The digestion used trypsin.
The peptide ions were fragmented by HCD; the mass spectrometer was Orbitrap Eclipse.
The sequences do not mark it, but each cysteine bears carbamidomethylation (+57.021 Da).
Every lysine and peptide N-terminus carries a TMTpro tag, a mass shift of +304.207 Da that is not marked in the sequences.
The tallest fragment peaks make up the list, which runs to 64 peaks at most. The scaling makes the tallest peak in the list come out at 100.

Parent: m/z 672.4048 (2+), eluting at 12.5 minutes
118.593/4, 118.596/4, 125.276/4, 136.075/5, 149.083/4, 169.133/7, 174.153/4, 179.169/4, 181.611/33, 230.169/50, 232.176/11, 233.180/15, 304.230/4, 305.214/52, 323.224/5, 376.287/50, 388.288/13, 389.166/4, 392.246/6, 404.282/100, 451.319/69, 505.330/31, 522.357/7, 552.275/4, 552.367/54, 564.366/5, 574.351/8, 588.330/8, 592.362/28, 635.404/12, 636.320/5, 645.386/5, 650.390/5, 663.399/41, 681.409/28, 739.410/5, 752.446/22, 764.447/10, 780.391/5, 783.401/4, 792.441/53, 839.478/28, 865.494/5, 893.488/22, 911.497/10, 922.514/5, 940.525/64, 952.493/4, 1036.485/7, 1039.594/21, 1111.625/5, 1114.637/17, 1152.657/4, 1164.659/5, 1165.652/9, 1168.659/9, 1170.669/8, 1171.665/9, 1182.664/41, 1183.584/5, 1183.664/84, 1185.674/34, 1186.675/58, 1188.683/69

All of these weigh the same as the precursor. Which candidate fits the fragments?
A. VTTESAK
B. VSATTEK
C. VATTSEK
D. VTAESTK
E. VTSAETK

E

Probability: 0.99
Fragment matches: 305.214: cleaved tag | 376.287: a1 | 389.166: internal TSAE | 404.282: b1 | 451.319: y1 | 505.330: b2 | 552.367: y2 | 564.366: a3 | 574.351: b3-H2O | 592.362: b3 | 635.404: a4 | 645.386: b4-H2O | 663.399: b4 | 681.409: y3 | 752.446: y4 | 764.447: a5 | 792.441: b5 | 839.478: y5 | 865.494: a6 | 893.488: b6 | 922.514: y6-H2O | 940.525: y6